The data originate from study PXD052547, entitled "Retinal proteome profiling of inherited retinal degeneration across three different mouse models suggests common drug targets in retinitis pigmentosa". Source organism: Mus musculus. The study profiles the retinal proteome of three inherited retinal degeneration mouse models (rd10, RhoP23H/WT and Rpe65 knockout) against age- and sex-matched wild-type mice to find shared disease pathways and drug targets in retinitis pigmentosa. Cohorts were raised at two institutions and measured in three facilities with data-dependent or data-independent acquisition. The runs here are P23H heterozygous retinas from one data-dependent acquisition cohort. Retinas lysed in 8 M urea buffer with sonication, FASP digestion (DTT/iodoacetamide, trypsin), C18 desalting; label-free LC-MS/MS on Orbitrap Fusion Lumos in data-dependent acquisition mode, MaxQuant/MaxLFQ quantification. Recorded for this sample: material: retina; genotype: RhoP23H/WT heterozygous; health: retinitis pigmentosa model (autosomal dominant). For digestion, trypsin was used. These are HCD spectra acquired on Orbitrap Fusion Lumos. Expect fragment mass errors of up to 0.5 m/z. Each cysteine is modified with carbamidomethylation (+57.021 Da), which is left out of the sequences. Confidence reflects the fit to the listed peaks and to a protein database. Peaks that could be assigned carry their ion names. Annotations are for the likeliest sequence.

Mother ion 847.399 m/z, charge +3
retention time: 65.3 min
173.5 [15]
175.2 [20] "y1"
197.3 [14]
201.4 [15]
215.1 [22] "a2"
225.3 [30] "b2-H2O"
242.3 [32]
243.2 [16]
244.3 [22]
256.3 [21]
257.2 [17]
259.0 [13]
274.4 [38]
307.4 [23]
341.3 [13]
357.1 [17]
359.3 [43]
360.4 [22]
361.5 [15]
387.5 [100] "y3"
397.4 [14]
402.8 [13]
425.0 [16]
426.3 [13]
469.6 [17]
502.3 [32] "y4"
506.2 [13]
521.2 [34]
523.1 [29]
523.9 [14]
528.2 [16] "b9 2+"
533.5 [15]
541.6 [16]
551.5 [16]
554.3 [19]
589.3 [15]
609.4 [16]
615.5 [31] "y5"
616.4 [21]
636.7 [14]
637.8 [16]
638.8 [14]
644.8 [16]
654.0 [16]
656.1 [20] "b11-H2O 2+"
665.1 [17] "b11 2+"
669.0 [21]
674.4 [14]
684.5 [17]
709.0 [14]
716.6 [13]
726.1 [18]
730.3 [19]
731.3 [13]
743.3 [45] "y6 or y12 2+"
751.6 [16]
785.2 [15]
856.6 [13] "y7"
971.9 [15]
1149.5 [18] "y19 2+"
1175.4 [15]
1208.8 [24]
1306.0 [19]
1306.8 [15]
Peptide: LQ[+0.9840]CSLDAHEICLQDIQLDPDR
ID confidence: uncertain, 55%
Could also be: LQCSLDAHEICLQDIQLDPDR at M+1 [outside chance, 30%]; LQCSLDAHEICLQ[+0.9840]DIQLDPDR [outside chance, 5%]
Organism: Mus musculus